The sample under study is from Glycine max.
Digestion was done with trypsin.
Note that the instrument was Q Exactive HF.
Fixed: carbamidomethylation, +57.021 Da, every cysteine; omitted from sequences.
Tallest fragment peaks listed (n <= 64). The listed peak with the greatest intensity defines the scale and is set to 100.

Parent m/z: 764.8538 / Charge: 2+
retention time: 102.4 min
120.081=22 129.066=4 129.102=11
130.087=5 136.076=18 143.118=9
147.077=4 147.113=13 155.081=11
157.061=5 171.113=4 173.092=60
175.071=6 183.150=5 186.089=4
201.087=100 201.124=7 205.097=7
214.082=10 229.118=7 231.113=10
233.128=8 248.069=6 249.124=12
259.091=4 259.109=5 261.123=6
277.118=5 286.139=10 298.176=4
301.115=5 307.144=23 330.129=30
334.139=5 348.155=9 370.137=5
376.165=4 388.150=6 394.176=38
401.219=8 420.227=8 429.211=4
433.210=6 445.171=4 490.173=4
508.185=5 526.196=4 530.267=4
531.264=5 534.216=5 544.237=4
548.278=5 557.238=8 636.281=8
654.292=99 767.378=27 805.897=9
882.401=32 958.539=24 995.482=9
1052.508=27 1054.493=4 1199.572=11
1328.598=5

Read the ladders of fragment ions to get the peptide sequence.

With m/z 764.8538 and charge 2+, the precursor has a neutral mass of 1527.693 Da.

y series, read from the C-terminus, beginning at water plus a proton (19.018):
y1 147.113: +128.095 = K
y2 307.144: +160.031 = C(+57.02)
y3 394.176: +87.032 = S
y4 557.238: +163.062 = Y
y5 654.292: +97.054 = P
y6 767.378: +113.086 = L/I
y7 882.401: +115.023 = D
y8 995.482: +113.081 = L/I
y9 1052.508: +57.026 = G
y10 1199.572: +147.064 = F
Beyond the last y ion, up to the whole peptide (MH+): 329.13 = residues not identified by this step

Series: b; read from: N-terminus; start: a proton (1.007):
b2 201.087: +200.080 = a gap consistent with A + E
b3 330.129: +129.042 = E
b5 534.216: +204.087 = a gap consistent with F + G

Reading, N- to C-terminus: <200.080>EFGLDLPYSCK (unresolved stretches are given as masses). L = Leu or Ile.

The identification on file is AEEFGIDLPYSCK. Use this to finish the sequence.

Gap 200.080 -> AE (200.080)
The peptide's calculated mass is 1527.692 Da.

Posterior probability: 99%
Peak assignments: 120.081 [F immonium] | 129.102 [y1-18] | 130.087 [y1-17] | 136.076 [Y immonium] | 143.118 [GI-28 internal] | 147.113 [y1] | 171.113 [GI internal] | 173.092 [a2] | 201.087 [b2] | 201.124 [ID-28 internal] | 205.097 [FG internal] | 229.118 [ID internal] | 233.128 [PY-28 internal] | 248.069 [SC internal] | 249.124 [EF-28 internal] | 259.091 [EE internal] | 259.109 [EF-18 internal] | 261.123 [PY internal] | 277.118 [EF internal] | 286.139 [GID internal] | 307.144 [y2] | 330.129 [b3] | 334.139 [EFG internal] | 348.155 [PYS internal] | 376.165 [y3-18] | 394.176 [y3] | 433.210 [FGID internal] | 508.185 [PYSC internal] | 534.216 [b5] | 557.238 [y4] | 636.281 [y5-18] | 654.292 [y5] | 767.378 [y6] | 882.401 [y7] | 995.482 [y8] | 1052.508 [y9] | 1199.572 [y10]